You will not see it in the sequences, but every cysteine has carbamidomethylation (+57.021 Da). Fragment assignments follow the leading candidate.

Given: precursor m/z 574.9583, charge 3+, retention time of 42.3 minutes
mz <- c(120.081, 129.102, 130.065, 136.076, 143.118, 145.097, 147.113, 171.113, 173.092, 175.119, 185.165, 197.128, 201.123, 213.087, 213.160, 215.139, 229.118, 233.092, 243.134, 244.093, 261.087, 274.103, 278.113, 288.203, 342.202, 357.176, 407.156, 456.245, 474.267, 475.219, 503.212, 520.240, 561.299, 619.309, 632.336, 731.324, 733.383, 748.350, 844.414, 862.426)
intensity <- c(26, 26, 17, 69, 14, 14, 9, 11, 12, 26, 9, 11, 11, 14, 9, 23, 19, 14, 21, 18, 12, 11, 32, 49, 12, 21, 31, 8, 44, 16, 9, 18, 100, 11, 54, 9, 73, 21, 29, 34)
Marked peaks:
* 175.119 = y1 +R
* 288.203 = y2 +I
* 474.267 = y4 +GE
* 561.299 = y5 +S
* 632.336 = y6 +A
* 733.383 = y7 +T
* 862.426 = y8 +E
* 278.113 = b2 +YN
* 407.156 = b3 +E
* 520.240 = b4 +L
* 619.309 = b5 +V
* 748.350 = b6 +E
* 261.087 = b2-NH3
* 503.212 = b4-NH3
* 731.324 = b6-NH3
* 844.414 = b7-NH3
* 145.097 = internal TA-CO
* 173.092 = internal TA
* 185.165 = internal LV-CO
* 201.123 = internal VE-CO
* 213.160 = internal LV
* 215.139 = internal EL-CO
* 229.118 = internal VE
* 243.134 = internal EL
* 244.093 = internal NE
* 274.103 = internal SGE
* 342.202 = internal ELV
* 357.176 = internal NEL
* 456.245 = internal NELV
* 136.076 = Y immonium
Assignment: YNELVEIETASGEIR - very strong
Calculated monoisotopic mass: 1721.8472 Da | Taxon: Tepidanaerobacter acetatoxydans | Observed mass: 1721.853 Da | Residues the ladder does not order: Y1-N2, G12-E13

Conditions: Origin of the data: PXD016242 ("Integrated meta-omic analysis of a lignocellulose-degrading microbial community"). Sample conditions: organism: SEM1b microbial consortium (Ruminiclostridium thermocellum, Coprothermobacter proteolyticus, Methanothermobacter thermautotrophicus and others); material: cells from culture; medium: spruce cellulose medium; time: 23 h. The sample was digested using trypsin. Recorded with HCD fragmentation (instrument: Q Exactive).